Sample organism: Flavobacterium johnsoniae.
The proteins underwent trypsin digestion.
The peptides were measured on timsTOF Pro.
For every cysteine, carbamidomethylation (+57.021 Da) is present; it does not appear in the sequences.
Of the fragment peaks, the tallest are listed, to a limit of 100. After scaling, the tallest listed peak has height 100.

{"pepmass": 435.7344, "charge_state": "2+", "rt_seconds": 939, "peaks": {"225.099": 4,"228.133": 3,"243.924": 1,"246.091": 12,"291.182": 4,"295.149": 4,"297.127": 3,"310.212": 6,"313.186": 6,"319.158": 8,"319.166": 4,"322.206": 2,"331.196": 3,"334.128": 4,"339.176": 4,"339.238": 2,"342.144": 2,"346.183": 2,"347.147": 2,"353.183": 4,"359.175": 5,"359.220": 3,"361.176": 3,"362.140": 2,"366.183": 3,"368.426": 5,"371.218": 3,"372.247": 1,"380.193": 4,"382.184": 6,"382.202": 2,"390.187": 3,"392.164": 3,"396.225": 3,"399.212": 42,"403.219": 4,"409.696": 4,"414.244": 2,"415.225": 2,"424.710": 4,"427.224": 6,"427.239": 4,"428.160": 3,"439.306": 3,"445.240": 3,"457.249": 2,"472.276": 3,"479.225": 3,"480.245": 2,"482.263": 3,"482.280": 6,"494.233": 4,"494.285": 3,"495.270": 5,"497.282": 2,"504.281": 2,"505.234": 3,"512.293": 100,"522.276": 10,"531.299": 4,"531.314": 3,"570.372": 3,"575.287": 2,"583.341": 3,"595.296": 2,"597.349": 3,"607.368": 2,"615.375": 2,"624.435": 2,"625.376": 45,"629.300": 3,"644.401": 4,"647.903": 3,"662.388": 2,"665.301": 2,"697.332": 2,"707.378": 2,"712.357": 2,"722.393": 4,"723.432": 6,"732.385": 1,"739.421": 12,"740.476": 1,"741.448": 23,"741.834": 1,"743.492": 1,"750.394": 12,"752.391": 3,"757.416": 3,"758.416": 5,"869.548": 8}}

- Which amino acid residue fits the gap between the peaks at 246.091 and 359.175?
  The residue matching the gap of 113.084 is leucine or isoleucine (L/I), residue mass 113.084.

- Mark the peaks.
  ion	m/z
int SH	225.099
int NI	228.133
b2+	246.091
y2-NH3+	295.149
b3+	359.175
y3-NH3+	382.184
y3+	399.212
prec-NH3++	427.224
y4-H2O+	494.285
y4-NH3+	495.270
y4+	512.293
y5-H2O+	607.368
y5+	625.376
y6-NH3+	722.393
y6+	739.421

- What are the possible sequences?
  MNIISHR
Est. probability: 99%
Likely interfering peptide: KPLVIGDK/2 at m/z 435.28, with b3+ 339.238, y5+ 531.314, y6+ 644.401, y7+ 741.448